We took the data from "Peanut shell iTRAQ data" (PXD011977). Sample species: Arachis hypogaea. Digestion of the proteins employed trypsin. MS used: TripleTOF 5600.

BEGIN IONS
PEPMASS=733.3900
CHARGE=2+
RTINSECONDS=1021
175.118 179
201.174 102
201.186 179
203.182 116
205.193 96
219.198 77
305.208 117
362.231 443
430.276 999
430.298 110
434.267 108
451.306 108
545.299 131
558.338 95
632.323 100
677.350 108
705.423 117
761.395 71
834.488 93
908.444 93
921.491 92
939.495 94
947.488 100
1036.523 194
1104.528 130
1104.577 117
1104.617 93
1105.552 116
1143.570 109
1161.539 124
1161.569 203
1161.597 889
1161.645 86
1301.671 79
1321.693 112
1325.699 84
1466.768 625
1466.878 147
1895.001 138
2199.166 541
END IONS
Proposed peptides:
#1 (itraq8)-GPVFESN(deam)AIAR - high, 99%
Formula: C58[13C]7H104N17[15N]O20
Calculated monoisotopic mass: 1464.7879 Da
Precursor error: -15.3 ppm
Share of listed intensity explained: 31%
Cleavages seen: 6 of 10
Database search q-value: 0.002
Order taken from the database: P2-V3, E5-S6, A8-A10
Identified fragments: 175.118: y1 | 430.276: y4 | 545.299: y5 | 908.444: y8 | 1104.577: y10 | 362.231: b1 | 705.423: b4 | 921.491: b6 | 1036.523: b7